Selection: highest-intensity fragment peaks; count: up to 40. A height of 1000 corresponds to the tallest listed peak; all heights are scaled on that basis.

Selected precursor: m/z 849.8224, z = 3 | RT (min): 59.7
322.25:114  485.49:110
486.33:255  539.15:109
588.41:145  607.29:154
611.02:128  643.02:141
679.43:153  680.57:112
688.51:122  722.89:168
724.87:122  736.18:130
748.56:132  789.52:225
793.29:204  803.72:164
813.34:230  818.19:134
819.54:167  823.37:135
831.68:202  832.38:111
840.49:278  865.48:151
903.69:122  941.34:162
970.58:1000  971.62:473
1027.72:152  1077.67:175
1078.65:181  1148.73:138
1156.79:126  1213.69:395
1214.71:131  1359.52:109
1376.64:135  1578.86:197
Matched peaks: y5 588.41, y12++ 607.29, y13++ 643.02, b15++ 724.87, y15++ 736.18, b16++ 789.52, y23+++ 793.29, b8 865.48, y9 970.58, y9 iso1 971.62, b10 1077.67, b22-H2O++ 1078.65, b11 1148.73, y11 1156.79, y12 1213.69, y12 iso1 1214.71
Sequence: AVEAPLRQIVAN[+0.9840]AGGEPSVVVDKVK
Match probability: 0.80

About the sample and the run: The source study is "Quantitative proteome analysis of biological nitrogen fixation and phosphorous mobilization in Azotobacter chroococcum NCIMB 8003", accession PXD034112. Experimental condition: organism: Azotobacter chroococcum; strain: NCIMB 8003; material: cells. Proteins were digested with trypsin. Fragmentation by CID; spectra measured on Orbitrap Fusion. Fragment masses are of low resolution, good to about 0.5 m/z.